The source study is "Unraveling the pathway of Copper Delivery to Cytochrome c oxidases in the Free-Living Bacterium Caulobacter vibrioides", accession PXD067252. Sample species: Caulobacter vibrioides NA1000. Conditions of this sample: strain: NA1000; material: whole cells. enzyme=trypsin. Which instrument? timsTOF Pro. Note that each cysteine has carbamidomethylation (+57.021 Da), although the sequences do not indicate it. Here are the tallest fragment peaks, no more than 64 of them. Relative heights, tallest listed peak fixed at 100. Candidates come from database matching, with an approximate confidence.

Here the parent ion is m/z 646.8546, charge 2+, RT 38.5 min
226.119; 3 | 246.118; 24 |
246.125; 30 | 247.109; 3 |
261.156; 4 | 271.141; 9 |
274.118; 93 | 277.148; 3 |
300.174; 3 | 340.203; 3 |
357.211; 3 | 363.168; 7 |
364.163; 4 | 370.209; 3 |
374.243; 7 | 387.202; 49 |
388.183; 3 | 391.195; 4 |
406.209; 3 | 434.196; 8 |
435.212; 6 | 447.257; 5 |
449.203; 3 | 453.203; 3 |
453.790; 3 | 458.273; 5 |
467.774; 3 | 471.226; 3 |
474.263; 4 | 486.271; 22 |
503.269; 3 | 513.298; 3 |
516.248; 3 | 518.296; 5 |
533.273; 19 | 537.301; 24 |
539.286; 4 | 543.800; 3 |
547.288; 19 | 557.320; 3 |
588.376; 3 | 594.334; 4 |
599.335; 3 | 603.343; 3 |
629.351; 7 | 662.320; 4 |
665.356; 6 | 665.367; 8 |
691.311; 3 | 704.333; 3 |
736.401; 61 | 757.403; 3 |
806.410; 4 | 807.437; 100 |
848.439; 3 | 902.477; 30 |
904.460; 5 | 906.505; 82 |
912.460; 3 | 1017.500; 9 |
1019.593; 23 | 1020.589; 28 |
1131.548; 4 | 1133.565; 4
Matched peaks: y2 at 261.156, y3 at 374.243, y4 at 537.301, y5 at 665.367, y6 at 736.401, y7 at 807.437, y8 at 906.505, y9 at 1019.593, y10^2+ at 603.343, b2 at 274.118, b3 at 387.202, b4 at 486.271, y3-NH3 at 357.211, a2 at 246.125, a4 at 458.273, int(AAQ) at 271.141, int(AQY) at 363.168, int(VAAQ) at 370.209, int(YIN) at 391.195, y9 isotope at 1020.589
Proposed peptide: SWLVAAQYINK
Certainty: secure, 99%
PTMs: none
Monoisotopic mass: 1291.6925 Da
Bonds covered: 9 of 10
Observed mass: 1291.695 Da